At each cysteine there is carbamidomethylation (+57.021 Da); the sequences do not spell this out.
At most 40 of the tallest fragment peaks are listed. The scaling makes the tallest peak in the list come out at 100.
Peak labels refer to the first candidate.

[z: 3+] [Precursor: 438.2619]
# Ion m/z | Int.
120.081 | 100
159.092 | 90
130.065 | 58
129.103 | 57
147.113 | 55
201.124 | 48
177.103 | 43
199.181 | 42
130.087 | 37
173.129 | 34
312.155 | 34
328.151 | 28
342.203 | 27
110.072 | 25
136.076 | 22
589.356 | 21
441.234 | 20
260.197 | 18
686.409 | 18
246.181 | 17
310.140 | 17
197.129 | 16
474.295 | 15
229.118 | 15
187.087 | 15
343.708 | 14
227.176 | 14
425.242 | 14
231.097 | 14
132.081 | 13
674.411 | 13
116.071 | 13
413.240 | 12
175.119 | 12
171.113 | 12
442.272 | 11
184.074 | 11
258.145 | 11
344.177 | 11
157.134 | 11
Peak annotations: 147.113: y1+, 246.181: y2+, 589.356: y5+, 686.409: y6+, 343.708: y6++, 227.176: b2+, 342.203: b3+, 129.103: y1-H2O+, 130.087: y1-NH3+, 199.181: a2+, 310.140: int(PTE-H2O), 328.151: int(PTE), 441.234: int(PTEI)
Rank 1: LIDLTAPTEIVK - 99%
PTMs: none
Monoisotopic mass: 1311.7650 Da
Precursor error: -0.8 ppm
Intensity explained: 35%
Bonds covered: 6 of 11
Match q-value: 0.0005
Protein match: 40S ribosomal protein S20 (NCU06892, Q7S3G1)
Protein's organism: Neurospora crassa
Measured neutral mass: 1311.764 Da

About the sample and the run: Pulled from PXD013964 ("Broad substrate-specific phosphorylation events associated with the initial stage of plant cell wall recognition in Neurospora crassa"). Taxonomy: Neurospora crassa. The sample: strain: FGSC 2489; genotype: wild type; medium: Vogel's salts, pre-grown on 2% sucrose; treatment: D-galacturonic acid + L-rhamnose; dose: 1 mM each; time: 2 minute. Proteins were digested with trypsin. Run on Q Exactive.